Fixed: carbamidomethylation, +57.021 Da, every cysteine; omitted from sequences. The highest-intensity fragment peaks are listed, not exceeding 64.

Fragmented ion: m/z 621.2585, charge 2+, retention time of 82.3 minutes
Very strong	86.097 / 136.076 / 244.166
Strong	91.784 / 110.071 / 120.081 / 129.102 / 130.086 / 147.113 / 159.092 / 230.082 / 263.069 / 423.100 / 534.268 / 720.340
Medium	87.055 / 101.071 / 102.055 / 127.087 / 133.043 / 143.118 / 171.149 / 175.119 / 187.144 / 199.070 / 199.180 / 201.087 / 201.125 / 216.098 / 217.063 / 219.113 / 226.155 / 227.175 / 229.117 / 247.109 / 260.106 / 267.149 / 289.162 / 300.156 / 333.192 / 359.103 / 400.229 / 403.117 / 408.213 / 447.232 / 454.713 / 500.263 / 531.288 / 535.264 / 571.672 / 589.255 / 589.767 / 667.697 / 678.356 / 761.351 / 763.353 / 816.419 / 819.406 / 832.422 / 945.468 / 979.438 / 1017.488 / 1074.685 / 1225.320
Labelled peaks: 87.055: Imm-N; 129.102: y1-H2O; 130.086: y1-NH3; 133.043: Imm-C(cam); 147.113: y1; 159.092: Imm-W; 199.070: b2-CH4SO; 263.069: b2; 333.192: y2; 359.103: b3-CH4SO; 423.100: b3; 447.232: y3; 534.268: y4; 589.255: precursor-CH4SO++; 720.340: y5; 819.406: y6; 979.438: y7
Peptide: M(ox)DCVWSNWK [99%]
Modified residues: oxidation on M1 | Formula: C54H76N14O16S2 | Monoisotopic mass: 1240.5005 Da | Mass error: +1.6 ppm | Share of listed intensity explained: 31% | Bonds covered: 7 of 8 | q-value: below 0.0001 | From protein: Reticulon (Rtn1, A3QM89) | Position in protein: 55-63 | Species: Mus musculus | Precursor neutral mass: 1240.502 Da | Residues the ladder does not order: M1-D2

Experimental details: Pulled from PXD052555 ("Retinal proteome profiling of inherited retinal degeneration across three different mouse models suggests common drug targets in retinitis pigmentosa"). Taxon: Mus musculus. Sample details: material: retina; genotype: Pde6b rd10 homozygous; health: retinitis pigmentosa model; time: postnatal day 38; setting: dark rearing to postnatal day 28, then cyclic light rearing for 9 days; sex: female. Cleaved with trypsin. Mass spectrometer Q Exactive, fragmentation HCD.